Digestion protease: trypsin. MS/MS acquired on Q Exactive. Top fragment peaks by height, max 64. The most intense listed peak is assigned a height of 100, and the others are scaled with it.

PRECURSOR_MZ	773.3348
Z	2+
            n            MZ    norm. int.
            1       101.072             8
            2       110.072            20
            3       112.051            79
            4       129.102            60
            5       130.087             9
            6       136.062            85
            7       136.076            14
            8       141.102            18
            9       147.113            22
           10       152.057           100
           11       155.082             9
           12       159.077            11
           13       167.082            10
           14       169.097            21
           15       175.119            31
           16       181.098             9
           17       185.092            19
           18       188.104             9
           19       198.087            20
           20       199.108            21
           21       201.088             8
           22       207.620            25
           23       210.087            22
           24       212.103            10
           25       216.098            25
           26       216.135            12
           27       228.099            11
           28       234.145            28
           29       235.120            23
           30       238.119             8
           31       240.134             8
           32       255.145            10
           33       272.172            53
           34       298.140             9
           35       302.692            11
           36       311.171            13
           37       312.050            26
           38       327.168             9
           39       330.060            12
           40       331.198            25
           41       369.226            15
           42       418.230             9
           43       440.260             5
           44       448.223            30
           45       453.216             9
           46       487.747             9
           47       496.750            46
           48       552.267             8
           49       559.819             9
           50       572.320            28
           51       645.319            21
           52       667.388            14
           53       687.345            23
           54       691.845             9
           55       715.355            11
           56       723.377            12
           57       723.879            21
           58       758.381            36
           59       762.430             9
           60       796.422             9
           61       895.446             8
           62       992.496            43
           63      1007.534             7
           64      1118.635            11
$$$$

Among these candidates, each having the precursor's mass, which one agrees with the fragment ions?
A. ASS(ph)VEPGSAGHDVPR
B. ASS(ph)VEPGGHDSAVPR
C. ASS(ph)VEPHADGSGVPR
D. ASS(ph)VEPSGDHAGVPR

Candidate C. Matching b and y ions: 7 for A, 7 for B, 10 for C and 7 for D.

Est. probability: 0.99
Explained peaks: immonium H 110.072, b2 159.077, y1 175.119, b3-H3PO4 228.099, y2-NH3 255.145, y2 272.172, b4-H3PO4 327.168, y9++ 448.223, y10-H2O++ 487.747, y10++ 496.750, y11-H2O++ 552.267, y6 572.320, y13-H3PO4++ 645.319, y7 687.345, y8 758.381, y9 895.446, y10 992.496